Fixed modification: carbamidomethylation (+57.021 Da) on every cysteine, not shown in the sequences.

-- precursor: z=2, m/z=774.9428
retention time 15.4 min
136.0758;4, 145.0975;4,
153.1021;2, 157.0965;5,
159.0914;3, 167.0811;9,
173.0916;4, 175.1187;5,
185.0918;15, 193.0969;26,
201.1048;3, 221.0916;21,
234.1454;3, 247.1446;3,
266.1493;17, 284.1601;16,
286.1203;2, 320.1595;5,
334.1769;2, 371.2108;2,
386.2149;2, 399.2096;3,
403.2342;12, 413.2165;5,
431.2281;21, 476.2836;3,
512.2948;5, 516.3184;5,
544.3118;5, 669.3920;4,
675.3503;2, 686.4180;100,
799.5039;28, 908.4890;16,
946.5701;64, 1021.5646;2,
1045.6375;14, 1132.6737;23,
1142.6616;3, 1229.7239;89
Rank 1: GYVPSVFIPISTIR
Match confidence: firm
Lower-ranked matches: n/a
Mods: none
Error: -0.1 ppm
Intensity explained: 86%
Bond coverage: 9 of 13
Residues whose order the peaks leave open: G1-Y2, P9-I10, S11-I13
Fragment ions: Y immonium 136.0758 | internal-PS-CO 157.0965 | internal-PS-H2O 167.0811 | y1 175.1187 | internal-PS 185.0918 | a2 193.0969 | b2 221.0916 | internal-VF 247.1446 | internal-VPS-H2O 266.1493 | internal-VPS 284.1601 | b3 320.1595 | internal-SVF 334.1769 | internal-PSVF 431.2281 | y4 476.2836 | internal-PSVFI 544.3118 | y6-NH3 669.3920 | y6 686.4180 | y7 799.5039 | y8 946.5701 | y9 1045.6375 | y10 1132.6737 | y11 1229.7239

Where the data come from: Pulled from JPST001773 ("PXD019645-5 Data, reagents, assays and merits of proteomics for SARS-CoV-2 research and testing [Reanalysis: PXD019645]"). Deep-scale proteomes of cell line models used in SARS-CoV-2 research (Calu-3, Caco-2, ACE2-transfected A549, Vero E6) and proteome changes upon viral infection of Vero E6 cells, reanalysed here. The proteins had been digested by trypsin. The instrument in this experiment was Orbitrap Fusion Lumos.